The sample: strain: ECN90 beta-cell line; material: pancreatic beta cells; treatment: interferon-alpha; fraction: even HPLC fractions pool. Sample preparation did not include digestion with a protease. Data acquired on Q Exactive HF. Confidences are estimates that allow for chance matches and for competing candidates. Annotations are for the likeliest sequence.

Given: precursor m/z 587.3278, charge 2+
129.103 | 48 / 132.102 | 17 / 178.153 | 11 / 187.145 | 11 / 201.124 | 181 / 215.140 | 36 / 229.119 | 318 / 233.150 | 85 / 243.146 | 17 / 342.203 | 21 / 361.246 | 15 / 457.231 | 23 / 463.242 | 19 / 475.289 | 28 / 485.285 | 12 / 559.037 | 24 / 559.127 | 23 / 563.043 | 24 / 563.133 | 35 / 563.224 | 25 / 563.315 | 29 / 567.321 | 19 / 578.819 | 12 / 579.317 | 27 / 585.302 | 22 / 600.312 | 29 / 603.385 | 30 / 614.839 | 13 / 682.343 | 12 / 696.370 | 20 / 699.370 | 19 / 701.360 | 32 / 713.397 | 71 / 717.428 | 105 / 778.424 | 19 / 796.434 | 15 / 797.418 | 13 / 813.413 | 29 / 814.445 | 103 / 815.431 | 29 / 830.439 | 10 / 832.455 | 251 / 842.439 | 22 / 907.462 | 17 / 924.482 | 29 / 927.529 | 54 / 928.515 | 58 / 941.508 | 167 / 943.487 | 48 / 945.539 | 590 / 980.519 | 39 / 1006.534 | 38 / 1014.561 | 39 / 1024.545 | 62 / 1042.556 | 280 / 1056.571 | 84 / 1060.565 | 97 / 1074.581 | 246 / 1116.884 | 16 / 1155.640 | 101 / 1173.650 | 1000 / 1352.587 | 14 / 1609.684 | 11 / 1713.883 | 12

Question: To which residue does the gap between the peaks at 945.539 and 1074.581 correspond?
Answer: A difference of 129.042 is observed; it matches glutamate (E), residue mass 129.043.

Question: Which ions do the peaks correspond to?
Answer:
y1 +I 132.102
y2 +T 233.150
y3 +K 361.246
y4 +N 475.289
y5 +K 603.385
y6 +N 717.428
y7 +D 832.455
y8 +I 945.539
y9 +E 1074.581
b2 +VE 229.119
b3 +I 342.203
b4 +D 457.231
b6 +NK 699.370
b7 +N 813.413
b8 +K 941.508
b9 +T 1042.556
y2-H2O 215.140
y7-H2O 814.445
y7-NH3 815.431
y8-H2O 927.529
y8-NH3 928.515
y9-H2O 1056.571
b6-NH3 682.343
b8-NH3 924.482
b9-H2O 1024.545
a2 201.124
a9 1014.561
precursor-NH3(2+) 578.819
precursor 1173.650
internal-NK 243.146
internal-NKNK 485.285

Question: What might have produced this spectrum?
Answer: VEIDNKNKTI
ID confidence: almost certain, 99%
Not ruled out: none

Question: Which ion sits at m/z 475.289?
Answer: m/z 475.289, ion y4, the last 4 residues (NKTI), charge 1+.

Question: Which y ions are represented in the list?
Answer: y1, y2, y3, y4, y5, y6, y7, y8 and y9.